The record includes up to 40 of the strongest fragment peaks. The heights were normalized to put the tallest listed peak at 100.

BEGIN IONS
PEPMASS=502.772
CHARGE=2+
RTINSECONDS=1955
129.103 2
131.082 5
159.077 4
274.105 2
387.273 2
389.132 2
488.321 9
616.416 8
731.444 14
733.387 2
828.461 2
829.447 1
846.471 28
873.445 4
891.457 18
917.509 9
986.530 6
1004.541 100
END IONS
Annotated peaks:
- a2, 131.082
- b2, 159.077
- b3, 274.105
- y3, 387.273
- b4, 389.132
- y4, 488.321
- y5, 616.416
- y6, 731.444
- y7-H2O, 828.461
- y7-NH3, 829.447
- y7, 846.471
- b8, 873.445
- y8, 917.509
- precursor, 1004.541
ID: SADDKTVRL
Match confidence: high
Close rivals: nothing close
PTMs: none
Chemical formula: C41H73N13O16
Share of listed intensity explained: 87%
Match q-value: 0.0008
Protein: Serine-threonine kinase receptor-associated protein (STRAP, Q9Y3F4)
Protein's organism: Homo sapiens
Neutral mass: 1003.529 Da

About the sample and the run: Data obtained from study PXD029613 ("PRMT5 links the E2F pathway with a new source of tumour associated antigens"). Origin (species): Homo sapiens. Sample details: strain: HCT116; material: colon cancer cells. The peptides were not produced by a protease digestion step. The instrument was Orbitrap Fusion Lumos.